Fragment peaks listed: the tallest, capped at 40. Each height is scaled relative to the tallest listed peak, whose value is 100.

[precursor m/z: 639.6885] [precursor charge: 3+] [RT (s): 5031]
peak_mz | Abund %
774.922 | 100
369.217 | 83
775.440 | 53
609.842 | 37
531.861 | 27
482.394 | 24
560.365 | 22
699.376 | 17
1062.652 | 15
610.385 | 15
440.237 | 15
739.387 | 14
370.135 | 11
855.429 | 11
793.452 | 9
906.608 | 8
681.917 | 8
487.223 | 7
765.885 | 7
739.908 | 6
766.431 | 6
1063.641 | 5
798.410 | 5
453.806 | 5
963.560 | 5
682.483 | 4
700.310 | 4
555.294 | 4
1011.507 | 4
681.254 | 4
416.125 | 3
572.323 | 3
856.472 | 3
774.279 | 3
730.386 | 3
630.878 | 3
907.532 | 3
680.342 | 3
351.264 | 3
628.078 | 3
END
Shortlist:
1. [+304.2071]-GGFGGILGVGVGSDAPPR [90%]
Chemical formula: C79[13C]7H138N22[15N]2O25
Error: -0.2 ppm
Matched intensity: 35%
Cleavages seen: 8 of 17
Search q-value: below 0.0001
Stretches of unproven order: G1-G5, V11-S13, D14-A15, P16-R18
Assigned peaks:
| m/z | ion |
|---|---|
| 369.217 | y3 |
| 555.294 | y5 |
| 680.342 | b5 |
| 775.440 | b6-H2O |
| 793.452 | b6 |
| 798.410 | y8 |
| 855.429 | y9 |
| 963.560 | b8 |
| 1011.507 | y11 |
| 1062.652 | b9 |
| 1063.641 | b9 13C |

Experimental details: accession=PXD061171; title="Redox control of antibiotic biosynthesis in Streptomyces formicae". The origin of the sample is Streptomyces formicae. The sample: material: whole-cell biomass; medium: SFM agar; time: 5 days growth. Peptides were generated by digestion with trypsin. Spectra were recorded on Orbitrap Eclipse using CID fragmentation.